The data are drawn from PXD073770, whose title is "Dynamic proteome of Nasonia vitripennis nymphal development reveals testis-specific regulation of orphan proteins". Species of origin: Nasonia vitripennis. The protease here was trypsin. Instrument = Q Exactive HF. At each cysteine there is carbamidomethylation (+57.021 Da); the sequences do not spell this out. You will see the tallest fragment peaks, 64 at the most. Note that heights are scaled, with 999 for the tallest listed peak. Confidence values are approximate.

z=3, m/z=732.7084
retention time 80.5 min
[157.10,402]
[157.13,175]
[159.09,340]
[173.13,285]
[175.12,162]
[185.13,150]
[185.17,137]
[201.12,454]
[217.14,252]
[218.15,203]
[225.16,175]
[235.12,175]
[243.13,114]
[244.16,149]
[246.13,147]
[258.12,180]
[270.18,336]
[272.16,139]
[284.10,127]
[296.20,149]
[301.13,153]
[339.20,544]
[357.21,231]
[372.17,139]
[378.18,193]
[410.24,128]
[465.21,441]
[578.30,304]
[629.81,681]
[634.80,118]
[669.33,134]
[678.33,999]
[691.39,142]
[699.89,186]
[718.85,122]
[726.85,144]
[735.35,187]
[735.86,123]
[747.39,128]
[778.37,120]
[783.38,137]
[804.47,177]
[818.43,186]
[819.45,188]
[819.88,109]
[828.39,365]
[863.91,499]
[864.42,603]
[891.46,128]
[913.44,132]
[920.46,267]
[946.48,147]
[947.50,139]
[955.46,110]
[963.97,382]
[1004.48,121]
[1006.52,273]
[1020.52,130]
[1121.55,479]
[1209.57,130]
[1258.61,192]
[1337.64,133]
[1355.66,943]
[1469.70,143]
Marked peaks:
678.33  y12^2+
1355.66  y12
629.81  y11^2+
864.42  y15^2+ 13C
339.20  b4-H2O
863.91  y15^2+
1121.55  y10
201.12  y2-NH3
465.21  y4
157.10  b2
963.97  y17^2+
828.39  y14^2+
159.09  W immonium
270.18  b3
578.30  y5
1006.52  y9
920.46  y16^2+
357.21  b4
218.15  y2
378.18  y3
1258.61  y11
258.12  AW internal
235.12  PH internal
157.13  IA-CO internal
301.13  WN internal
185.13  IA internal
726.85  y13-NH3^2+
1469.70  y13
272.16  SIA internal
372.17  AWN internal
669.33  y12-H2O^2+
1337.64  y12-H2O
1020.52  y18^2+
955.46  y17-NH3^2+
819.88  y14-NH3^2+
Assignment: GVLSIAWNPHDSDLLLSCAK 99%
Theoretical neutral mass: 2195.1045 Da
Measured neutral mass: 2195.103 Da